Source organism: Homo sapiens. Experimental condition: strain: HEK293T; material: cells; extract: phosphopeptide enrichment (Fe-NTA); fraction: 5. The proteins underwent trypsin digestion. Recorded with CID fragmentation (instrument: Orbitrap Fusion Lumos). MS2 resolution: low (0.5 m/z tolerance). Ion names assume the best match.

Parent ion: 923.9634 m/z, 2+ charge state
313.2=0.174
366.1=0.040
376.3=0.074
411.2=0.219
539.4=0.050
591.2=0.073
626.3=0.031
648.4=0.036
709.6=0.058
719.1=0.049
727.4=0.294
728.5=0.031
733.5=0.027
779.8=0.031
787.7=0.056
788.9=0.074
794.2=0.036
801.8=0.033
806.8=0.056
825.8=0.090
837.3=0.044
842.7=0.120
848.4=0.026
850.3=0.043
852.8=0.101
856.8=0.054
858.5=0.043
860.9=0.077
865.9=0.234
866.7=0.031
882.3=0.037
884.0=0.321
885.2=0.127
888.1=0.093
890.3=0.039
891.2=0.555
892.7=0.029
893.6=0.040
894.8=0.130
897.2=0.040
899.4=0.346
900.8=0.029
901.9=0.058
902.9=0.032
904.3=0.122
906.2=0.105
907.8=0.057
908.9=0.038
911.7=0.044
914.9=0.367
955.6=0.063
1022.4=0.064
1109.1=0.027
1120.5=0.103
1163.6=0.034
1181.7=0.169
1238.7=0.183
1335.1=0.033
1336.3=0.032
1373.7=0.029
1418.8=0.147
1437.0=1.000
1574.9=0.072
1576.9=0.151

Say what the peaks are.
y1 (376.3), y2 (539.4), y3 (626.3), y4 (727.4), y6 (955.6), y8 (1181.7), y9 (1238.7), y11 (1437.0), y11^2 (719.1), b1 (411.2), b8 (1120.5), y8-18 (1163.6), y11-18 (1418.8), b3-18 (591.2), b4-18 (648.4), b8-98 (1022.4), b11-98 (1373.7), parent-18^2 (914.9), y4 13C (728.5)

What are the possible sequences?
[+229.1629]-T[+79.9663]PTGPELDTSYK[+229.1629] (confidence 99%)

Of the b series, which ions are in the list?
b1 and b8.

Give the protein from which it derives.
Nesprin-1 (SYNE1, Q8NF91), residues 8360 to 8371.

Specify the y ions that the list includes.
y1, y2, y3, y4, y6, y8, y9 and y11.